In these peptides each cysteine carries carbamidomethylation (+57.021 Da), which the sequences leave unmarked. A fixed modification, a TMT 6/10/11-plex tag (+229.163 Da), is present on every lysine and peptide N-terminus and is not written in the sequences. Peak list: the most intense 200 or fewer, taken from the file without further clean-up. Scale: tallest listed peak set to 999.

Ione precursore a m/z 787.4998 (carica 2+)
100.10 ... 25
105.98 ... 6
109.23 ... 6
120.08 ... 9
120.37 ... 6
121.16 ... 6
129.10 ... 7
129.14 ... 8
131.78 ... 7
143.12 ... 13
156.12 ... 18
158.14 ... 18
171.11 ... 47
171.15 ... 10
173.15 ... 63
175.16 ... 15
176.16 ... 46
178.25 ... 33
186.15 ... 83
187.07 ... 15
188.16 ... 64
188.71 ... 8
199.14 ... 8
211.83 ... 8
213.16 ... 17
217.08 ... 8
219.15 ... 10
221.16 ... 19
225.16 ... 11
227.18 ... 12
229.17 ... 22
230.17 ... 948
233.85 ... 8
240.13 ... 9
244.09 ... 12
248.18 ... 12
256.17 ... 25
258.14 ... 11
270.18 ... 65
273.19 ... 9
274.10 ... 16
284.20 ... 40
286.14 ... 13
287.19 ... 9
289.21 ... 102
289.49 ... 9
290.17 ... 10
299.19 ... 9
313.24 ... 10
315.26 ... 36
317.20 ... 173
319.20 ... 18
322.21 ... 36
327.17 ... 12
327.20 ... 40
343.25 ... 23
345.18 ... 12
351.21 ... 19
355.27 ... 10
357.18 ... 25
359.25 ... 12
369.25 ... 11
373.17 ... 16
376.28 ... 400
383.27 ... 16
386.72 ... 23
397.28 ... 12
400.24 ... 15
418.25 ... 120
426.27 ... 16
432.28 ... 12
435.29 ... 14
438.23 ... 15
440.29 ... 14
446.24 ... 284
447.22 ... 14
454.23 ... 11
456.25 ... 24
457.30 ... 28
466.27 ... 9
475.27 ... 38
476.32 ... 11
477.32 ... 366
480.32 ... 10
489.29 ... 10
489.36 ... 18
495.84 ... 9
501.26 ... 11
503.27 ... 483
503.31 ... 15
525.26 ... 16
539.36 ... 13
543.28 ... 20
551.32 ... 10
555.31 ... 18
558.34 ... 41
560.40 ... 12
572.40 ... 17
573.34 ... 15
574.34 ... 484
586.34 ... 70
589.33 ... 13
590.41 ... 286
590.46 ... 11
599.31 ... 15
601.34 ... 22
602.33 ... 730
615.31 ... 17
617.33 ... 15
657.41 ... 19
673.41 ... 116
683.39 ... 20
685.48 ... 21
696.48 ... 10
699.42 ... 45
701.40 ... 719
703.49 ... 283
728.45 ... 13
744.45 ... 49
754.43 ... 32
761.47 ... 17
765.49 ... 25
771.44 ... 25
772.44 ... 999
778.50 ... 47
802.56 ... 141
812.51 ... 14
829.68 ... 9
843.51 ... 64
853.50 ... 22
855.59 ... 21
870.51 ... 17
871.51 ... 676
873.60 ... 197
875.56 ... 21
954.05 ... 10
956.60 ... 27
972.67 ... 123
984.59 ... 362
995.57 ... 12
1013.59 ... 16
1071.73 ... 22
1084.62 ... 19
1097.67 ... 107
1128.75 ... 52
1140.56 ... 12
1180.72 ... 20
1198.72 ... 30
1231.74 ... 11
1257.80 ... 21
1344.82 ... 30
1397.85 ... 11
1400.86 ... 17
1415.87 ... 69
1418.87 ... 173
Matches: {"SEGVVAVLLTK": 0.99}
Modified residues: only the fixed ones
Theoretical neutral mass: 1572.9856 Da
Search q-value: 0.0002
Source protein: Fatty acid synthase (FASN, P49327)
Protein positions: 225-235
Protein's organism: Homo sapiens
Labelled peaks: 376.28 is y1, 477.32 is y2, 590.41 is y3, 703.49 is y4, 802.56 is y5, 873.60 is y6, 972.67 is y7, 1071.73 is y8, 1128.75 is y9, 1257.80 is y10, 317.20 is b1, 446.24 is b2, 503.27 is b3, 602.33 is b4, 701.40 is b5, 772.44 is b6, 871.51 is b7, 984.59 is b8, 1097.67 is b9, 1198.72 is b10, 359.25 is y1-NH3, 572.40 is y3-H2O, 685.48 is y4-H2O, 855.59 is y6-H2O, 683.39 is b5-H2O, 754.43 is b6-H2O, 853.50 is b7-H2O, 1180.72 is b10-H2O, 289.21 is a1, 418.25 is a2, 475.27 is a3, 574.34 is a4, 673.41 is a5, 744.45 is a6, 843.51 is a7, 956.60 is a8, 778.50 is prec-H2O++, 143.12 is int VA-CO, 171.11 is int VA, 171.15 is int VV-CO, 187.07 is int EG, 199.14 is int VV, 213.16 is int VL, 227.18 is int LL, 256.17 is int GVV, 270.18 is int VVA, 284.20 is int AVL, 286.14 is int EGV, 327.20 is int GVVA, 369.25 is int VVAV, 383.27 is int VAVL, 397.28 is int AVLL, 230.17 is cleaved tag, 129.14 is reporter ion

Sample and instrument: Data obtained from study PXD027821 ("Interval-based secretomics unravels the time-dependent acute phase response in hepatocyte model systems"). The specimen is from Homo sapiens. Sample details: material: secretome (cell culture supernatant). Peptides were generated by digestion with trypsin. The measurements were made on Q Exactive.